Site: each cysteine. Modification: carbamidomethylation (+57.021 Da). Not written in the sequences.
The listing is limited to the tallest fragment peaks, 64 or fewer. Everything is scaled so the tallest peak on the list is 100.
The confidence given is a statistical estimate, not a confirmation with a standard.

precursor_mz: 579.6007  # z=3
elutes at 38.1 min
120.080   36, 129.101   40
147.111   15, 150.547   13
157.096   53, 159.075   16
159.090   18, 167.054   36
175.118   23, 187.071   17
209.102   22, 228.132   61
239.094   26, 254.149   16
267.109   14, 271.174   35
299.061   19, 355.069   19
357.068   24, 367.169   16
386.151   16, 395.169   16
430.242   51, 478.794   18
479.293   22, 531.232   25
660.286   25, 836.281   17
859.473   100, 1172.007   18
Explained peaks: 129.10 = y1-H2O+, 120.08 = imm. F, 660.29 = y5+, 531.23 = y4+, 159.09 = imm. W, 187.07 = b2+, 159.08 = a2+, 367.17 = a4+, 395.17 = b4+, 147.11 = y1+
Hits:
1. DAAHWVIFHEHCSK (probable, 90%)
Molecular formula: C78H109N23O21S; Precursor error: -5.0 ppm; Share of listed intensity explained: 27%; Cleavages seen: 5 of 13; Protein's organism: Nitrospira moscoviensis; Observed mass: 1735.780 Da

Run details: The biological material was derived from Nitrospira moscoviensis. Recorded for this sample: run type: fraction series; strain: M-1; genome: NZ_CP011801.1; material: cells; medium: NOB mineral salts medium with nitrite; setting: membrane bioreactor, steady state; extract: soluble protein fraction, high pH reversed-phase fractionated; fraction: high pH fraction 6. Protease: trypsin. Instrument | Q Exactive.